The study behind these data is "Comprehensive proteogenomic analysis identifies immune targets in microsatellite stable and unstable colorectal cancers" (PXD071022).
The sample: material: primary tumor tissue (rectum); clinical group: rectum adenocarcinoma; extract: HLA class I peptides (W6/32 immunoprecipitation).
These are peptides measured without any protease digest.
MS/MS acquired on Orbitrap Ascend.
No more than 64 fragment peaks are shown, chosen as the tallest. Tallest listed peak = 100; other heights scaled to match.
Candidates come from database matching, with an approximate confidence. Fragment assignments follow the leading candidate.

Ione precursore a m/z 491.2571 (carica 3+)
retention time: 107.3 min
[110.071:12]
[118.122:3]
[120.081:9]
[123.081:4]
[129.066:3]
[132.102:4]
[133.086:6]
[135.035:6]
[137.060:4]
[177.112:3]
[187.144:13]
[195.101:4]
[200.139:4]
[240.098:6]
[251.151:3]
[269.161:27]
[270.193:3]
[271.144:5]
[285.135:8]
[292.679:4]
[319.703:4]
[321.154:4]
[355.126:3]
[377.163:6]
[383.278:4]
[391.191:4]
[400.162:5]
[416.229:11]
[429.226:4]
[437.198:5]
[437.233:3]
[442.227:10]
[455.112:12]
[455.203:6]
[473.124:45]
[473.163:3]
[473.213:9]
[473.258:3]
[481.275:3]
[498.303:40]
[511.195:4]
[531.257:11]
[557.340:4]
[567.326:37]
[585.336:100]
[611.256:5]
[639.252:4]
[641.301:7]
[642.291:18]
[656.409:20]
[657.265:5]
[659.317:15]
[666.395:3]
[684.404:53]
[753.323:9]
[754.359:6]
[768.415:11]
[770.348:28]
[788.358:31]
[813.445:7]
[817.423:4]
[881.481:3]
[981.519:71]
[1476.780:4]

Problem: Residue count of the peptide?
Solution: Number of residues: 12.

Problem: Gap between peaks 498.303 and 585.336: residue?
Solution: The two peaks differ by 87.033; this matches serine (S), residue mass 87.032.

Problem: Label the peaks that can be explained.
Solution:
132.102,y(1) +L
269.161,y(2) +H
416.229,y(3) +F
531.257,y(4) +D
659.317,y(5) +Q
788.358,y(6) +E
270.193,b(2) +RL
383.278,b(3) +L
498.303,b(4) +D
585.336,b(5) +S
684.404,b(6) +V
813.445,b(7) +E
251.151,y(2)-H2O
641.301,y(5)-H2O
642.291,y(5)-NH3
321.154,y(5)-H2O 2+
770.348,y(6)-H2O
481.275,b(4)-NH3
567.326,b(5)-H2O
666.395,b(6)-H2O
557.340,a(5)
656.409,a(6)
285.135,internal FH
400.162,internal DFH
110.071,immonium H
120.081,immonium F

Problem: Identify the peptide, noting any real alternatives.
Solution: RLLDSVEQDFHL
Certainty: confident